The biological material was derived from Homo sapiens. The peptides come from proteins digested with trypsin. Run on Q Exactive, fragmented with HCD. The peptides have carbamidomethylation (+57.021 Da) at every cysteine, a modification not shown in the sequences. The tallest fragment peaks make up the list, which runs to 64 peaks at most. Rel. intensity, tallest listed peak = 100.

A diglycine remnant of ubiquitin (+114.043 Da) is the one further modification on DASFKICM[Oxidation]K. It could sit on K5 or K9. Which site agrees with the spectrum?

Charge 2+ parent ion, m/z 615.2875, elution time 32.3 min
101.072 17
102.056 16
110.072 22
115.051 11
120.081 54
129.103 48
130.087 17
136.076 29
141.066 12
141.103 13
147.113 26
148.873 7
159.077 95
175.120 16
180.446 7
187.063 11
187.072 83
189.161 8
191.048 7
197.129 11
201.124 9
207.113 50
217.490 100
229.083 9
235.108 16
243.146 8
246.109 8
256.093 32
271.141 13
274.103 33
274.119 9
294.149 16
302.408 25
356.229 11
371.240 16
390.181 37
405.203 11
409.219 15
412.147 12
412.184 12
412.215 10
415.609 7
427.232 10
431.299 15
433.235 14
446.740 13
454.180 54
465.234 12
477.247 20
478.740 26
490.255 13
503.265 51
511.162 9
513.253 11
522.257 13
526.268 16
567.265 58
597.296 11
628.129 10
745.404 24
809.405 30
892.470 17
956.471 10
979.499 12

The position is K5, as in DASFK[GG]ICM[Oxidation]K. What is seen for y1 at 147.113, y3 at 454.180 and y4 at 567.265 fits K5 and does not fit K9.

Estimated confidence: 99%
Fragment ions: 120.081 (Imm-F), 129.103 (y1-H2O), 130.087 (y1-NH3), 147.113 (y1), 159.077 (a2), 187.072 (b2), 207.113 (internal-SF-CO), 235.108 (internal-SF), 246.109 (a3), 256.093 (b3-H2O), 274.103 (b3), 294.149 (y2), 356.229 (internal-K[GG]I), 390.181 (y3-CH4SO), 405.203 (y5(2+)), 446.740 (y6-CH4SO(2+)), 454.180 (y3), 477.247 (internal-SFK[GG]), 478.740 (y6(2+)), 490.255 (y7-CH4SO(2+)), 503.265 (y4-CH4SO), 513.253 (y7-H2O(2+)), 522.257 (y7(2+)), 567.265 (y4), 745.404 (y5-CH4SO), 809.405 (y5), 892.470 (y6-CH4SO), 956.471 (y6), 979.499 (y7-CH4SO)